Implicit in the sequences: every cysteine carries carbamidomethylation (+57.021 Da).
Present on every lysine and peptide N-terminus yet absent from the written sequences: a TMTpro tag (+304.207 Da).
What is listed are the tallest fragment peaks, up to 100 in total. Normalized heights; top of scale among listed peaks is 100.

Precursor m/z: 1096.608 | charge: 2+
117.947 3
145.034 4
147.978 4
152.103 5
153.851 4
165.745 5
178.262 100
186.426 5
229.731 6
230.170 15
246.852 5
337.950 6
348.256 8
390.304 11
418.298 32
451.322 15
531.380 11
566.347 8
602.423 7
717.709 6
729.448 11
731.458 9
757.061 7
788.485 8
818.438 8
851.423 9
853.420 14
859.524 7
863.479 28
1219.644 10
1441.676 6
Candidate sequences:
* IIAEGANGPTTPEADK (0.99)
Formula: C83[13C]14H160N20[15N]4O32; Explained intensity: 39%; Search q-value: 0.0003; Source protein: Glutamate dehydrogenase 1, mitochondrial (Glud1, P26443); Protein positions: 400-415; Taxon: Mus musculus
Annotated peaks:
mz,ion
451.32,y1
566.35,y2
863.48,y5
1219.64,y9
418.30,b1
531.38,b2
602.42,b3
731.46,b4
788.49,b5
859.52,b6
390.30,a1

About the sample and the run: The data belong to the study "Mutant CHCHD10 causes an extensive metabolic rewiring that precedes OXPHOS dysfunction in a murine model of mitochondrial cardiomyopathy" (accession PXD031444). Species of origin: Mus musculus. Recorded for this sample: material: heart. Proteins were digested with trypsin. The measurements used Orbitrap Fusion Lumos as the mass spectrometer and HCD for fragmentation.